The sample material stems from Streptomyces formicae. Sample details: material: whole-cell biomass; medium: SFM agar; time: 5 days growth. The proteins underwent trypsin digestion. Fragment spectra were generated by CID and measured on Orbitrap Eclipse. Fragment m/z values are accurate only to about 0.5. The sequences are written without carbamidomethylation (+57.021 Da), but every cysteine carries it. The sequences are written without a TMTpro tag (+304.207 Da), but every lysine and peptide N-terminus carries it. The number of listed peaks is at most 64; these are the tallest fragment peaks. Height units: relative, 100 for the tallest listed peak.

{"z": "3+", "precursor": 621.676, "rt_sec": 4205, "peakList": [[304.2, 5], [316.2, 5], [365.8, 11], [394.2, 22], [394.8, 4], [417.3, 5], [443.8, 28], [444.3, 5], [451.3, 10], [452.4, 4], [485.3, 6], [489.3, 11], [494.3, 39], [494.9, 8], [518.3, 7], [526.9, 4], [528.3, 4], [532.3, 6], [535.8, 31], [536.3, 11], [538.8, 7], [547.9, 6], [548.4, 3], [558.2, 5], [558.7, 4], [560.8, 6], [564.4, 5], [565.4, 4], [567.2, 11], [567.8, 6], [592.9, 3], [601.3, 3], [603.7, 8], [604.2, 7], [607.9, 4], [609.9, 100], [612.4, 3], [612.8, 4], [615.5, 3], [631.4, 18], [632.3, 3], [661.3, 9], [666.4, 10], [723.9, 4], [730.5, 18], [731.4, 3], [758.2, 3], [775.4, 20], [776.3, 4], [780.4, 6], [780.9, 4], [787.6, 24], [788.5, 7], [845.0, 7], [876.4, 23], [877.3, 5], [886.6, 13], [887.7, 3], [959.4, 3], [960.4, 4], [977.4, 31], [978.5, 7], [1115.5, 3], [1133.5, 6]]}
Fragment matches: 304.2 -> y(2); 365.8 -> b(4)(2+); 394.2 -> b(5)(2+); 417.3 -> y(3); 443.8 -> b(6)(2+); 489.3 -> y(8)(2+); 494.3 -> b(7)(2+); 518.3 -> b(2); 532.3 -> y(4); 535.8 -> b(8)-18(2+); 538.8 -> y(9)(2+); 567.2 -> y(10)(2+); 631.4 -> b(3); 632.3 -> b(3) 13C; 661.3 -> y(5); 666.4 -> b(10)(2+); 723.9 -> b(11)(2+); 730.5 -> b(4); 731.4 -> b(4) 13C; 775.4 -> y(6); 776.3 -> y(6) 13C; 780.4 -> b(12)(2+); 787.6 -> b(5); 788.5 -> b(5) 13C; 845.0 -> b(13)(2+); 876.4 -> y(7); 877.3 -> y(7) 13C; 886.6 -> b(6); 887.7 -> b(6) 13C; 977.4 -> y(8); 978.5 -> y(8) 13C; 1115.5 -> y(10)-18; 1133.5 -> y(10)
Top candidate: NVLVGVTTNEDLER
ID confidence: very high, 99%
Modified residues: only the fixed ones | Theoretical neutral mass: 1862.0070 Da | Explained intensity: 62% | Backbone bonds with an ion: 12 of 13 | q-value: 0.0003 | Measured neutral mass: 1862.006 Da | Order taken from the database: N1-V2